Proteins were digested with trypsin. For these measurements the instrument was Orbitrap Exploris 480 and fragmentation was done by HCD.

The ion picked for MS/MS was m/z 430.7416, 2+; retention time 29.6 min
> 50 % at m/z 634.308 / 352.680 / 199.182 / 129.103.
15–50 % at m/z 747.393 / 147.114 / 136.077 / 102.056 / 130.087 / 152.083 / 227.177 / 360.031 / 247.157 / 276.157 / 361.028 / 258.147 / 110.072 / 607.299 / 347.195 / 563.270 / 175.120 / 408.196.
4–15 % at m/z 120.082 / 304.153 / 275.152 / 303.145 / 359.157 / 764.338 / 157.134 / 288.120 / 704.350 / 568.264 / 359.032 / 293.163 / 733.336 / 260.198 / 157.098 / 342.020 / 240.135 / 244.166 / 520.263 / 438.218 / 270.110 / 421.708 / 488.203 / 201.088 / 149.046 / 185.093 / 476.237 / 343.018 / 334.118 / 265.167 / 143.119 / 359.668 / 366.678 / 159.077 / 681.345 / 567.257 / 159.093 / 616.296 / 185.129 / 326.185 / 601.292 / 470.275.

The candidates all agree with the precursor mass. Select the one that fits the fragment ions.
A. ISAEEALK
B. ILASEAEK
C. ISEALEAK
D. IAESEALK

Answer: B (ILASEAEK).

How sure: near certain, 99%
Peak labels:
- 634.308: y6
- 199.182: a2
- 129.103: y1-H2O
- 747.393: y7
- 147.114: y1
- 102.056: imm. E
- 130.087: y1-NH3
- 227.177: b2
- 276.157: y2
- 258.147: y2-H2O
- 347.195: y3
- 563.270: y5
- 359.157: ASEA internal
- 288.120: ASE internal
- 270.110: ASE-H2O internal
- 476.237: y4
- 616.296: y6-H2O